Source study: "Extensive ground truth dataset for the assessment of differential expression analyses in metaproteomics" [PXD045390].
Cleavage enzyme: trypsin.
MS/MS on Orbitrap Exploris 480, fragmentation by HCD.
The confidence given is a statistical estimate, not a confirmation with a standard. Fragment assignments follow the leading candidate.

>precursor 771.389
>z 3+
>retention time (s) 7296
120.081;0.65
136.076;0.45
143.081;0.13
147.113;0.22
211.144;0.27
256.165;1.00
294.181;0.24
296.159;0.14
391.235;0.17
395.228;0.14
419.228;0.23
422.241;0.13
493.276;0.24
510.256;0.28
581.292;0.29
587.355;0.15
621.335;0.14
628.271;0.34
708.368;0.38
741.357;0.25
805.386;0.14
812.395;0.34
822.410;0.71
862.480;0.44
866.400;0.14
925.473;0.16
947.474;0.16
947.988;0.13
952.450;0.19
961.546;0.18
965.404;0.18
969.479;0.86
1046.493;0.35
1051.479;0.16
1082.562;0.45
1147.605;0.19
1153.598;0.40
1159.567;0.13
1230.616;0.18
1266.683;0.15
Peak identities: 147.113 y1 +K, 294.181 y2 +F, 422.241 y3 +Q, 493.276 y4 +A, 621.335 y5 +Q, 708.368 y6 +S, 822.410 y7 +N, 969.479 y8 +F, 1082.562 y9 +L, 1153.598 y10 +A, 1266.683 y11 +I, 947.474 y17^2, 143.081 b2 +AA, 256.165 b3 +I, 419.228 b4 +Y, 1046.493 b10, 1159.567 b11 +I, 1230.616 b12 +A, 805.386 y7-NH3, 952.450 y8-NH3, 391.235 a4, 628.271 internal PAGSWE, 120.081 imm. F, 136.076 imm. Y
Call: AAIYPAGSWEIALFNSQAQFK
Estimated probability: 90%
Alternatives: none in contention
PTMs: none; Monoisotopic mass: 2311.1637 Da; Bond coverage: 14 of 20; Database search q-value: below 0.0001; Observed mass: 2311.145 Da